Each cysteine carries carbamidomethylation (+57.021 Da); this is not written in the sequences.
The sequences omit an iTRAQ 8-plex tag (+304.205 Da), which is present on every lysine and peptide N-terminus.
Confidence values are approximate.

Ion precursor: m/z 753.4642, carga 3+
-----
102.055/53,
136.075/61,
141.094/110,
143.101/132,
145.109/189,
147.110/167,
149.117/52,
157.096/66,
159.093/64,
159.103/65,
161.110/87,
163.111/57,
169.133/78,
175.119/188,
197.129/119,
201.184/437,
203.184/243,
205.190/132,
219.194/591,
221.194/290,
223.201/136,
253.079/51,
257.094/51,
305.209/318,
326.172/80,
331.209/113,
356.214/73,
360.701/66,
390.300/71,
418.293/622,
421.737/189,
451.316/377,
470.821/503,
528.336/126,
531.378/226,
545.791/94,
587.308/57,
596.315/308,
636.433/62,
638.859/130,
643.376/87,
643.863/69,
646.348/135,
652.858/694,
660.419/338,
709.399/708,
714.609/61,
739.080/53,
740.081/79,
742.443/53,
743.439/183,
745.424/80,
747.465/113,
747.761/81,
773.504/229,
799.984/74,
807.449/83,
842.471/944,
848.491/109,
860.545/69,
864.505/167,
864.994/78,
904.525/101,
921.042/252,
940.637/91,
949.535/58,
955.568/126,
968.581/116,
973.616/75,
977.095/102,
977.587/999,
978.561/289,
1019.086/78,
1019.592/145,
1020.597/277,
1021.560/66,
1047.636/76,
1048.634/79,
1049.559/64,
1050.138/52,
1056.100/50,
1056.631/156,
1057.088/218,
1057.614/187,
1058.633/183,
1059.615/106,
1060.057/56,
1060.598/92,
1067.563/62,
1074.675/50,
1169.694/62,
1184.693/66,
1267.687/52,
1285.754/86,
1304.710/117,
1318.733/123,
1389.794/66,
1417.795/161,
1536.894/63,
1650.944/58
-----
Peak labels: y1 +K at 451.316 | y3 +GK at 940.637 | y3++ at 470.821 | y4++ +D at 528.336 | y5 +E at 1184.693 | y6 +T at 1285.754 | y6++ at 643.376 | y8++ +SI at 743.439 | y9++ +I at 799.984 | y10++ +E at 864.505 | y11++ +L at 921.042 | b1 +L at 418.293 | b2 +L at 531.378 | b3 +E at 660.419 | b4 +I at 773.504 | b5 +S at 860.545 | b6 +I at 973.616 | b7 +T at 1074.675 | b9 +ED at 1318.733 | b11++ +GK at 904.525 | a1 at 390.300 | precursor-H2O+++ at 747.465 | int(LEI) at 356.214 | imm. E at 102.055 | cleaved tag at 305.209
Call: LLEISITEDGKK
Probability correct: 99%
Modifications: only the fixed ones
Formula: C80[13C]21H176N23[15N]3O30
Calculated mass: 2257.3661 Da
Matched intensity: 27%
Source protein: Uncharacterized protein (PTTT1_LOCUS4447, A0A8J9WZ33)
Observed mass: 2257.371 Da
Order not fixed by the main ion series: G10-K11

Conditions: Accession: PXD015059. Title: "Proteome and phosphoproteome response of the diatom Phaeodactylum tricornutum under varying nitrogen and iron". Taxonomy: Phaeodactylum tricornutum. The sample was digested using trypsin. MS used: LTQ Orbitrap Velos.